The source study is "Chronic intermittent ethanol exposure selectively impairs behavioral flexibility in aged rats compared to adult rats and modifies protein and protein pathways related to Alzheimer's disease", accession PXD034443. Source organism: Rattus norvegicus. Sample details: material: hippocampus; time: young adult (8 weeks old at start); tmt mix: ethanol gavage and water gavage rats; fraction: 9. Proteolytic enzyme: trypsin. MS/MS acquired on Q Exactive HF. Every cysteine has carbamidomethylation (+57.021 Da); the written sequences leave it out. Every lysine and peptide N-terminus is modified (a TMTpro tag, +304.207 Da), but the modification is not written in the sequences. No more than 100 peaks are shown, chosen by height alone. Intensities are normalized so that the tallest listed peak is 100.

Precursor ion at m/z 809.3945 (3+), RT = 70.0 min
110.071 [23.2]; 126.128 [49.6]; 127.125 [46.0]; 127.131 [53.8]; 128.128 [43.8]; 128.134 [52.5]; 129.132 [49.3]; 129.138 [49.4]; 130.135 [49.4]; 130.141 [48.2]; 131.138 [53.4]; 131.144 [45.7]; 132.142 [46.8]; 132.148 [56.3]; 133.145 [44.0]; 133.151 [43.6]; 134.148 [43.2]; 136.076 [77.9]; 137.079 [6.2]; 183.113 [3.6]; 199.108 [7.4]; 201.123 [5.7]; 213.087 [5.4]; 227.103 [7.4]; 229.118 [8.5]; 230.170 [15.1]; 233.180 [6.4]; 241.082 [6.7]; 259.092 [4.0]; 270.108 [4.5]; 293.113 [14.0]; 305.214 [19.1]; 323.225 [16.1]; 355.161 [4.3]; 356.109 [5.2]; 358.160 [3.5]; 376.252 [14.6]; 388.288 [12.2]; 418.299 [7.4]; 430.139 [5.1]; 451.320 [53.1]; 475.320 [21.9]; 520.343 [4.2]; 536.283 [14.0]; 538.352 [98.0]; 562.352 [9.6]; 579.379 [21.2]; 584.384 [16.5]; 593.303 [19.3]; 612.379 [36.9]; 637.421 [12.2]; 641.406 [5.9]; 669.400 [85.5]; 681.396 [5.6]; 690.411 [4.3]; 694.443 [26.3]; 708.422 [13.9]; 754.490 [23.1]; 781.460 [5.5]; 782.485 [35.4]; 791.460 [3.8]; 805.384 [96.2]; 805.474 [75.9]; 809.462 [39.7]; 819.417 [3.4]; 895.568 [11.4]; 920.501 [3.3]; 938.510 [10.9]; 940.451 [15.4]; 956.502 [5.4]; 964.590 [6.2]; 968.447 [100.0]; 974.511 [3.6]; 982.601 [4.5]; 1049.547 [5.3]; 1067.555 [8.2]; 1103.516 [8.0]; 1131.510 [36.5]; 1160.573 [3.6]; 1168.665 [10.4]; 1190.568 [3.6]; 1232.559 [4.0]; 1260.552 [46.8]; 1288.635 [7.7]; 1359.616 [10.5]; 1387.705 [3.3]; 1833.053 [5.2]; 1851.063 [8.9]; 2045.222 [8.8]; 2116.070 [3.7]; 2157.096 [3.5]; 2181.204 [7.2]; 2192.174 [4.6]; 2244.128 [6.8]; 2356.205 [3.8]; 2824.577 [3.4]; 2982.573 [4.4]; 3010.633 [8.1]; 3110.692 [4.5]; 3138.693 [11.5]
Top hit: ACGPDYYEVEEDGVSK
Assignment confidence: 99%
Calculated monoisotopic mass: 2425.1605 Da; Mass error: +0.5 ppm; Bonds covered: 13 of 15; Precursor neutral mass: 2425.162 Da
Annotated peaks:
968.45 b6
538.35 y2
805.38 b5
136.08 imm. Y
132.15 reporter
127.13 reporter
131.14 reporter
451.32 y1
128.13 reporter
126.13 reporter
129.14 reporter
130.14 reporter
129.13 reporter
130.14 reporter
1260.55 b8
132.14 reporter
127.13 reporter
131.14 reporter
133.15 reporter
128.13 reporter
133.15 reporter
134.15 reporter
1131.51 b7
694.44 y4
593.30 b3
305.21 intact tag
940.45 a6
376.25 b1
293.11 internal-YE
536.28 b2
637.42 y3
938.51 y6
1359.62 b9
229.12 internal-EV
1067.56 y7
1103.52 a7
241.08 internal-EE-H2O
137.08 imm. Y isotope
201.12 internal-EV-CO
213.09 internal-PD
1049.55 y7-H2O
430.14 internal-CGPD
270.11 internal-GPD
520.34 y2-H2O
1232.56 a8
259.09 internal-EE
791.46 y5-H2O
358.16 internal-EVE
920.50 y6-H2O